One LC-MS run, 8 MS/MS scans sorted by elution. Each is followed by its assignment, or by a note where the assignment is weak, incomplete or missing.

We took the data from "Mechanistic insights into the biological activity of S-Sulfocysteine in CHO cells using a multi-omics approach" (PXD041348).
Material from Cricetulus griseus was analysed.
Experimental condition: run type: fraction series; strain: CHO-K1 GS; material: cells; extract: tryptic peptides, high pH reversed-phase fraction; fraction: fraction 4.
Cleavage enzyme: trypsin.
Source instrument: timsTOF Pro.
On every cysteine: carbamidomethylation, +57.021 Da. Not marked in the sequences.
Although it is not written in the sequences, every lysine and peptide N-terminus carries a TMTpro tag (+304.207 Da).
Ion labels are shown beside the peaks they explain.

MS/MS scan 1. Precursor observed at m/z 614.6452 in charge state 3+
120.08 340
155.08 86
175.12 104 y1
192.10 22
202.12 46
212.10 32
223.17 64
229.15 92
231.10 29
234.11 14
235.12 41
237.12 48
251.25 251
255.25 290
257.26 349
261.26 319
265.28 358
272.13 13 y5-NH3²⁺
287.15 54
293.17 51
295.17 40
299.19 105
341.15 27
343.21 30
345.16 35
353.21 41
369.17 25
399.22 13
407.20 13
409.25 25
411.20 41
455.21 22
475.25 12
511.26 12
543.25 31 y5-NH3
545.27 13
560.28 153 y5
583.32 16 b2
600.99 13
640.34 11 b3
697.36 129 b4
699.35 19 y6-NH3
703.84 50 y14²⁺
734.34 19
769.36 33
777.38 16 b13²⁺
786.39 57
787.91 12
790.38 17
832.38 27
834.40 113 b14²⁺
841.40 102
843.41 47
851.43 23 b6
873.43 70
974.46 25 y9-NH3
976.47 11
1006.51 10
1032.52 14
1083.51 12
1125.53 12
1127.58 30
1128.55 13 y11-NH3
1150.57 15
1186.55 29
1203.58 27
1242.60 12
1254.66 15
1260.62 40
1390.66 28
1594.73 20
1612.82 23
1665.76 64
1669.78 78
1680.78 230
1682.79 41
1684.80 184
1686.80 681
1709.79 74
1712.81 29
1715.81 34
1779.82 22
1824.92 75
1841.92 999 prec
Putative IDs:
  MFGGPGTSSRPSSNR	highly likely, 90%
Modifications: only the fixed ones | Share of listed intensity explained: 25% | Cleavages seen: 8 of 14

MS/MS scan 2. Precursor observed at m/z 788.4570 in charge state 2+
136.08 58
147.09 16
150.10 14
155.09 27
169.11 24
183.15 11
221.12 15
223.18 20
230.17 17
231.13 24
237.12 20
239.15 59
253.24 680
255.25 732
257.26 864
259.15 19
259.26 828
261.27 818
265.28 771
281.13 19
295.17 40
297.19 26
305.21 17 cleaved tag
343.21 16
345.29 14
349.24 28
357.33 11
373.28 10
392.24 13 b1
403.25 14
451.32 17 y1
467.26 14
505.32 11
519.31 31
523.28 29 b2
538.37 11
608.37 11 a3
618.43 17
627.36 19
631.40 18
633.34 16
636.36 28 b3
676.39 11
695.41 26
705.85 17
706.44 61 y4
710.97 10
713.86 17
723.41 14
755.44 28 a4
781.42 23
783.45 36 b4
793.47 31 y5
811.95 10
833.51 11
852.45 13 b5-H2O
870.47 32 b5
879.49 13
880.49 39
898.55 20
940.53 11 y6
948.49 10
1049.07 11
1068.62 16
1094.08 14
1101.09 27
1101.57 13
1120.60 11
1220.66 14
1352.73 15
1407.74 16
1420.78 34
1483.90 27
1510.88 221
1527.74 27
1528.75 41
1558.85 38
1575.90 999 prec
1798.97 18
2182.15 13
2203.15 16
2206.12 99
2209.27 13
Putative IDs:
  SMIFSPASK	highly likely, 90%
Modifications: only the fixed ones | Share of listed intensity explained: 18% | Cleavages seen: 6 of 8

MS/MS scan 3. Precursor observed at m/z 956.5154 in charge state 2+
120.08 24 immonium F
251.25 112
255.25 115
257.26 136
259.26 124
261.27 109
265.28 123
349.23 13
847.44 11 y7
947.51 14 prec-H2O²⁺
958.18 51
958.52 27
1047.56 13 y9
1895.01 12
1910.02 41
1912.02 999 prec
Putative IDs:
  GFQEVVTPNIFNSR	about even, 60%

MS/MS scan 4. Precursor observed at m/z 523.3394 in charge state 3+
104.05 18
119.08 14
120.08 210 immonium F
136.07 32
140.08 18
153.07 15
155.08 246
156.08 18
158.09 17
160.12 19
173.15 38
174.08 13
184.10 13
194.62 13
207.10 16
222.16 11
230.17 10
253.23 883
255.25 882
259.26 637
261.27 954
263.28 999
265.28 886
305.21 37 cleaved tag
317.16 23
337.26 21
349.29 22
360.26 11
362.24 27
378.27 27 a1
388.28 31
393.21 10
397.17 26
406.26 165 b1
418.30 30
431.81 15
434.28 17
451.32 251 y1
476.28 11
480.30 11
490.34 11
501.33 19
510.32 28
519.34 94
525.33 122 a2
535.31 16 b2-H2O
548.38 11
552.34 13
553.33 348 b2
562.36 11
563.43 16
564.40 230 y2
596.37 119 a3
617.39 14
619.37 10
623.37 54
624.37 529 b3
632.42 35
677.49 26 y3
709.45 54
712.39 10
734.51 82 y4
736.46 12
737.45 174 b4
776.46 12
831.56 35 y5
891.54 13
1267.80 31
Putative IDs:
  TFALPGIIK	almost certain, 99%
Modifications: only the fixed ones | Share of listed intensity explained: 27% | Cleavages seen: 8 of 8

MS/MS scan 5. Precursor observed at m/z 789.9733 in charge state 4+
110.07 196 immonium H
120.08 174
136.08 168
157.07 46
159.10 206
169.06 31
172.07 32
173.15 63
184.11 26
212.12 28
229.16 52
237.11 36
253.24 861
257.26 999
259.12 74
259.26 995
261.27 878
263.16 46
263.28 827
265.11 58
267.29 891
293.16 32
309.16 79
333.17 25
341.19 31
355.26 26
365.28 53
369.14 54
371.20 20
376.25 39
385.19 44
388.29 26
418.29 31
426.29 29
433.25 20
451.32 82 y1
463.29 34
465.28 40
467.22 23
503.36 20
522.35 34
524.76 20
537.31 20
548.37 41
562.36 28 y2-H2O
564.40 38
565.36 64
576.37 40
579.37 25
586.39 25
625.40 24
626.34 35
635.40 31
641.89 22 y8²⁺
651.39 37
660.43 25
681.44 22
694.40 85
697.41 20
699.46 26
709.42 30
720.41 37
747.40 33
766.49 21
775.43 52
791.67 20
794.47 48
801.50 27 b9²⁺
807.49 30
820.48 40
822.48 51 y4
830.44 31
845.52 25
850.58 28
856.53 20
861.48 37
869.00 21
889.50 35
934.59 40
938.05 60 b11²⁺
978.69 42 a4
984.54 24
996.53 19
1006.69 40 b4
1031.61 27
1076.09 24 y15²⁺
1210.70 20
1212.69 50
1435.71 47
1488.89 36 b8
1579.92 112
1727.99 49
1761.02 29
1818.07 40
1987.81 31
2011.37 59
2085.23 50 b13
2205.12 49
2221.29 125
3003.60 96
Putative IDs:
  KIGVPQEQLCLPLHILEEK	highly likely, 85%
Modifications: only the fixed ones | Share of listed intensity explained: 7% | Cleavages seen: 7 of 18

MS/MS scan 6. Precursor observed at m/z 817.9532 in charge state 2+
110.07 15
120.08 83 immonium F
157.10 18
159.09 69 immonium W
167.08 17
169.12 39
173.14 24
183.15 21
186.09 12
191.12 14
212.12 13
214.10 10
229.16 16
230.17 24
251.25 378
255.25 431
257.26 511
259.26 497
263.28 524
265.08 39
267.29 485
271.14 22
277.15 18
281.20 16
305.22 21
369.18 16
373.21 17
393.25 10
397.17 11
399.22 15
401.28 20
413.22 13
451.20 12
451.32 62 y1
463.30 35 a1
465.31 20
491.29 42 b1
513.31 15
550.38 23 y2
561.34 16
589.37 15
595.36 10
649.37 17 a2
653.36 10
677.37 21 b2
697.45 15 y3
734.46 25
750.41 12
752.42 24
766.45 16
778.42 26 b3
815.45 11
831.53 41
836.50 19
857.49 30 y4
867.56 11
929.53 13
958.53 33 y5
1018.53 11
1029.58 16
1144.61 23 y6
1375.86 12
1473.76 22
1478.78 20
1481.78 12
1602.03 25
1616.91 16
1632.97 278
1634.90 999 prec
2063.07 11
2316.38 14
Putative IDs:
  WWTCFVK	highly likely, 90%
Modifications: only the fixed ones | Share of listed intensity explained: 27% | Cleavages seen: 6 of 6

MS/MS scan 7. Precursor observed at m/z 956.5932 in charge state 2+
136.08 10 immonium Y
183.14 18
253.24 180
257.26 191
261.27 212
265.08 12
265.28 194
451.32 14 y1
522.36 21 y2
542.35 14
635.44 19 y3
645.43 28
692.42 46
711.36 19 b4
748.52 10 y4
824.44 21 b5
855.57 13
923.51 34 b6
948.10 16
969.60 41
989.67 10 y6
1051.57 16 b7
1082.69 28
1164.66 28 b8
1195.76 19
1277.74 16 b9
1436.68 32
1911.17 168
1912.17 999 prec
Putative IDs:
  GYADIVQLLLAK	highly likely, 90%
Modifications: only the fixed ones | Share of listed intensity explained: 50% | Cleavages seen: 8 of 11

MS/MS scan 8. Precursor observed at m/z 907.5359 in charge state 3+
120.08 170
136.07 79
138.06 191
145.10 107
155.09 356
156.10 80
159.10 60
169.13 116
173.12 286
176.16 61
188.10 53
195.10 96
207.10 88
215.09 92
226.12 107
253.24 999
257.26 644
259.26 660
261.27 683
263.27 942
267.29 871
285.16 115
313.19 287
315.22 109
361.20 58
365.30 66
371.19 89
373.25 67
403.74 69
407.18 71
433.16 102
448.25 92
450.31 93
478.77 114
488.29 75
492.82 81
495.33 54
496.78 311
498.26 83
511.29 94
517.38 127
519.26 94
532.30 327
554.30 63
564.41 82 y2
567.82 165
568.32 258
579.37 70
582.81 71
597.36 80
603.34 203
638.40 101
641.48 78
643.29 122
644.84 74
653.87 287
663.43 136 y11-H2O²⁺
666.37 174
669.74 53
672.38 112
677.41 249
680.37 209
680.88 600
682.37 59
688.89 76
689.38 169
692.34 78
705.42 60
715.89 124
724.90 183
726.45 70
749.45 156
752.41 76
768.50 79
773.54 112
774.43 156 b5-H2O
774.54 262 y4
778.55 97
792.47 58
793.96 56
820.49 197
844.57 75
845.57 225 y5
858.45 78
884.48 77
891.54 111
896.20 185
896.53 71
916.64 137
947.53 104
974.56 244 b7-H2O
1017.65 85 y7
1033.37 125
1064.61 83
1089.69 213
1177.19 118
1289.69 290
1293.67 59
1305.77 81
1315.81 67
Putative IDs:
  IDSATTVAAATAAAIATAAPLIK	about even, 60%